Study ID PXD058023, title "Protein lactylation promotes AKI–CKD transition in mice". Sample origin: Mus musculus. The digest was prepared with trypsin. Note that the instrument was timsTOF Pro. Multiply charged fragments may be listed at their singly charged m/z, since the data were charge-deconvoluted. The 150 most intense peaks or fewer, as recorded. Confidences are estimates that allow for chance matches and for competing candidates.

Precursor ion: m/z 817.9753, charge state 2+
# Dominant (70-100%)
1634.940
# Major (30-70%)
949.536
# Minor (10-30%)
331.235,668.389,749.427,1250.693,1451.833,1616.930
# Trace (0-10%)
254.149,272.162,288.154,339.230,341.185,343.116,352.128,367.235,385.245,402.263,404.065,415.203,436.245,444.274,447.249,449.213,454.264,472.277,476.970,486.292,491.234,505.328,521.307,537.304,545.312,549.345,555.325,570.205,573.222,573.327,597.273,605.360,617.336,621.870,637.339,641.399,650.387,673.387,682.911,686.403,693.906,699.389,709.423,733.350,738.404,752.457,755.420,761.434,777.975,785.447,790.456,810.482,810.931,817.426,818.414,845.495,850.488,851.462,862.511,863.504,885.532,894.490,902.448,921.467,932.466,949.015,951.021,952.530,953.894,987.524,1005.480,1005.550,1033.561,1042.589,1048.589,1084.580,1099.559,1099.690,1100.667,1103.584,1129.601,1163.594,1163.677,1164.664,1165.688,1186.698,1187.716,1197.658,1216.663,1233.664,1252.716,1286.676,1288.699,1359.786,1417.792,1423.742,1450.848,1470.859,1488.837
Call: IASISK(hib)SLTM(ox)VALAK, probability 0.90
Formula: C72H131N17O23S
Explained intensity: 60%
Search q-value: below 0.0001
Protein: Serine beta-lactamase-like protein LACTB, mitochondrial (Lactb, Q9EP89)
Residues whose order the peaks leave open: T9-V11
Interpreted peaks: precursor at 1634.940; y9 at 949.536; y11 at 1250.693; y7 at 749.427; y3 at 331.235; b6-H2O at 668.389; b4-H2O at 367.235; y10 at 1163.677; y10-H2O++ at 573.327; b7-H2O at 755.420; b5-H2O at 454.264; b6 at 686.403; y14++ at 761.434; b4 at 385.245; y8 at 862.511; b5 at 472.277; b3 at 272.162; b3-H2O at 254.149; b11++ at 617.336; y12-H2O++ at 673.387; SIS internal at 288.154; y8-NH3 at 845.495; b14 at 1488.837; b13 at 1417.792; b11 at 1233.664; y13 at 1450.848; b11-NH3 at 1216.663